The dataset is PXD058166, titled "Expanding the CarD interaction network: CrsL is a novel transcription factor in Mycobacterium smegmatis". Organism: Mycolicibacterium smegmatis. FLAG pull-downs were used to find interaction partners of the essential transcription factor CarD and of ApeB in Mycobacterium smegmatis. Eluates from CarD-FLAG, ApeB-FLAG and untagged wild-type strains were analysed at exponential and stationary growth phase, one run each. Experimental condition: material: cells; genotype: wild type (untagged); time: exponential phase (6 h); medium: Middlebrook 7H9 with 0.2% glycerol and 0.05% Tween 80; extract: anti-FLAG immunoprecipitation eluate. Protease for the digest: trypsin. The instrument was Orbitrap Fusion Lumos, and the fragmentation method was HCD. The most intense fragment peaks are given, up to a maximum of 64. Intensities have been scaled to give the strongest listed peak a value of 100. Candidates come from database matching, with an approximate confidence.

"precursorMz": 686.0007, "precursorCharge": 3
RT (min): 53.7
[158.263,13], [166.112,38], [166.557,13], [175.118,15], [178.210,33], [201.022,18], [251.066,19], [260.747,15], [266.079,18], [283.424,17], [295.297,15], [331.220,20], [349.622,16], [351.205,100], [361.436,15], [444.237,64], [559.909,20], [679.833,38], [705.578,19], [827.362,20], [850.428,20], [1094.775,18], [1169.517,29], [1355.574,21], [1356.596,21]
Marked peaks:
175.118  y1
331.220  y2
166.112  y2^2+
351.205  y6^2+
444.237  y8^2+
679.833  y13^2+
850.428  y16^2+
827.362  b7
1169.517  b11
1355.574  b13
Interpretation: C[+39.9949]GRLLDEVAGDADAVAERR
Match probability: 0.40
Could also be: none
Neutral mass: 2054.980 Da